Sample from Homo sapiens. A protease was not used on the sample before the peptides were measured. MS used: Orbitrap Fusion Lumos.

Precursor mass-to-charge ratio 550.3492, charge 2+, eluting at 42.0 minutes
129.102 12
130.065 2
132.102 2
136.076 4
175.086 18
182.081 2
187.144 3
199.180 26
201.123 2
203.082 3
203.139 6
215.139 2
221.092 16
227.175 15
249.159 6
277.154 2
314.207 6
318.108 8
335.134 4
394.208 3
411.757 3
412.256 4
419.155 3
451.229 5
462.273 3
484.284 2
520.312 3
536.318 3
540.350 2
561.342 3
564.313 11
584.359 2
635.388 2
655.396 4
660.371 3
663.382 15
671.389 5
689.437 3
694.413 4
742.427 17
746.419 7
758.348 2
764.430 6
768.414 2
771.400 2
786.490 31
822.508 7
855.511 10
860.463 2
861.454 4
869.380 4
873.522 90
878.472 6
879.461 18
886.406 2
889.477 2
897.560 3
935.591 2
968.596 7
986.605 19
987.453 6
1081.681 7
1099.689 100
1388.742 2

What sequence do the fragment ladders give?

Precursor neutral mass is 1098.684 Da (m/z 550.3492, charge state 2+).

Beginning at water plus a proton (19.018), read the y ions from the C-terminus:
y1 132.102: +113.084 = L/I
y2 203.139: +71.037 = A
y4 462.273: +259.134 = a gap (could be K + M, in either order)
y5 561.342: +99.069 = V
y6 689.437: +128.095 = K
y7 786.490: +97.053 = P
y8 873.522: +87.032 = S
y9 986.605: +113.083 = L/I
MH+ - last y ion: 113.09 = L/I

b ladder (N-terminus first), start = proton (1.007):
b2 227.175: +226.168 = possibly L/I + L/I
b3 314.207: +87.032 = S
b ion 897.560: +583.353 = unidentified residues
b ion 968.596: +71.036 = A
From the final b ion to the full peptide (MH+, water subtracted): 113.08 = L/I

That gives LLSPKV(259.134 Da)AL; these steps do not settle the rest. I and L are not distinguished.

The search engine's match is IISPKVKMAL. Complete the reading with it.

The gap of 259.134 is KM, calculated 259.135.
Peptide mass: 1098.683 Da (calculated).

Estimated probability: 99%
Assignments: 1099.689 -> prec+; 873.522 -> y8+; 786.490 -> y7+; 199.180 -> a2+; 986.605 -> y9+; 227.175 -> b2+; 855.511 -> y8-H2O+; 968.596 -> b9+; 203.139 -> y2+; 314.207 -> b3+; 412.256 -> internal-SPKV; 655.396 -> internal-PKVKMA; 689.437 -> y6+; 561.342 -> y5+; 897.560 -> b8+; 462.273 -> y4+; 132.102 -> y1+; 584.359 -> internal-PKVKM